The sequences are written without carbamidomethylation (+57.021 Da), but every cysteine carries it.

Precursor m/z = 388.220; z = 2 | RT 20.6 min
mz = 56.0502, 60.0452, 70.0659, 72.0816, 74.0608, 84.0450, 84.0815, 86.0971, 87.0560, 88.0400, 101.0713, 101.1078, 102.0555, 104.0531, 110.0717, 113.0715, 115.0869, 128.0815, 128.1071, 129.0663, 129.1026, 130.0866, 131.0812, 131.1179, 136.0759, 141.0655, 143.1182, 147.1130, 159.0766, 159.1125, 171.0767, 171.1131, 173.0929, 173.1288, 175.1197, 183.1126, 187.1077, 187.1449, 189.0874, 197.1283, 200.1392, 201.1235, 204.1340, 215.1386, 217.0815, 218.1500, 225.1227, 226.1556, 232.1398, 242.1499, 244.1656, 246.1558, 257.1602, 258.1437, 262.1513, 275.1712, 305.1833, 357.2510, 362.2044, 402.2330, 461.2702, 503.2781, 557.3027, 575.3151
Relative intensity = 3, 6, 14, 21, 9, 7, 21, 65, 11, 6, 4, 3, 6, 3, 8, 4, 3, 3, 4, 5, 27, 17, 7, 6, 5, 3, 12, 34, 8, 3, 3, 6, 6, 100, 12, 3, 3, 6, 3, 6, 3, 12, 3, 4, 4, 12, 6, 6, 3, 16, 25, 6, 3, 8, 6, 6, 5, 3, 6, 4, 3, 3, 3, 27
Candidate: SIGGVGSAK, near certain
Modifications: none | Chemical formula: C32H58N10O12 | Calculated monoisotopic mass: 774.4236 Da | Intensity explained: 64% | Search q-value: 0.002 | Protein match: L-dopachrome isomerase (mif-1, Q9U228) | Position in protein: 65-73 | Observed mass: 774.425 Da | Order taken from the database: S1-I2
Assignments: 60.0452 (a1); 72.0816 (imm V); 84.0815 (imm K-NH3); 86.0971 (imm L/I); 101.1078 (imm K); 129.1026 (y1-H2O); 130.0866 (y1-NH3); 131.0812 (internal SA-CO); 141.0655 (internal SA-H2O); 143.1182 (internal IG-CO); 147.1130 (y1); 159.0766 (internal SA); 171.1131 (internal IG); 173.0929 (y4-NH3++); 173.1288 (a2); 183.1126 (b2-H2O); 200.1392 (y2-H2O); 201.1235 (b2); 218.1500 (y2); 258.1437 (b3); 305.1833 (y3); 362.2044 (y4); 461.2702 (y5); 557.3027 (y7-H2O); 575.3151 (y7)

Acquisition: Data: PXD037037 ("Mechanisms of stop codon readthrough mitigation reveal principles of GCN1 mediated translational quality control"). Species listed for the study: Caenorhabditis elegans and Homo sapiens. Cleaved with trypsin. Spectra were acquired by HCD fragmentation; the instrument was Q Exactive HF.